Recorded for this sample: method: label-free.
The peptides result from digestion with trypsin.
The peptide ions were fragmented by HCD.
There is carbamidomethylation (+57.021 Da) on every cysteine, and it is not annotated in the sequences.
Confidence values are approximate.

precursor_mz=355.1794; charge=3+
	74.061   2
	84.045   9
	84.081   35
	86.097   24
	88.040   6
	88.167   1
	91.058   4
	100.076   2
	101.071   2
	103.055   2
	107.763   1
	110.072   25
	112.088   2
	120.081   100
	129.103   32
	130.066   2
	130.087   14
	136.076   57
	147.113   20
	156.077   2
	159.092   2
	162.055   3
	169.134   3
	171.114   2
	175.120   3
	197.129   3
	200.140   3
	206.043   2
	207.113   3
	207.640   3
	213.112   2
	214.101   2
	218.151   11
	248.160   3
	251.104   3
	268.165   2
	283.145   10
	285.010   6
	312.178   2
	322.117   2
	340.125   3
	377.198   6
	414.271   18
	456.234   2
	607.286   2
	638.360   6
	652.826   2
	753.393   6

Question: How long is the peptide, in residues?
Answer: 9 amino acid residues.

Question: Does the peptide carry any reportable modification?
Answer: No, none.

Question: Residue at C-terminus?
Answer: Lysine, K.

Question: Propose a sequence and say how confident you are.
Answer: FYDSHPVAK (confidence 98%)

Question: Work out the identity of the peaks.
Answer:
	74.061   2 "y1²⁺"
	84.045   9 "?"
	84.081   35 "imm. K-NH3"
	86.097   24 "?"
	88.040   6 "imm. D"
	88.167   1 "?"
	91.058   4 "?"
	100.076   2 "?"
	101.071   2 "?"
	103.055   2 "?"
	107.763   1 "?"
	110.072   25 "imm. H"
	112.088   2 "?"
	120.081   100 "imm. F"
	129.103   32 "y1-H2O"
	130.066   2 "?"
	130.087   14 "y1-NH3"
	136.076   57 "imm. Y"
	147.113   20 "y1"
	156.077   2 "?"
	159.092   2 "?"
	162.055   3 "?"
	169.134   3 "PV-CO internal"
	171.114   2 "VA internal"
	175.120   3 "?"
	197.129   3 "PV internal"
	200.140   3 "y2-H2O"
	206.043   2 "?"
	207.113   3 "?"
	207.640   3 "y4²⁺"
	213.112   2 "?"
	214.101   2 "?"
	218.151   11 "y2"
	248.160   3 "?"
	251.104   3 "?"
	268.165   2 "PVA internal"
	283.145   10 "a2"
	285.010   6 "?"
	312.178   2 "?"
	322.117   2 "DSH-H2O internal"
	340.125   3 "DSH internal"
	377.198   6 "y7²⁺"
	414.271   18 "y4"
	456.234   2 "?"
	607.286   2 "?"
	638.360   6 "y6"
	652.826   2 "?"
	753.393   6 "y7"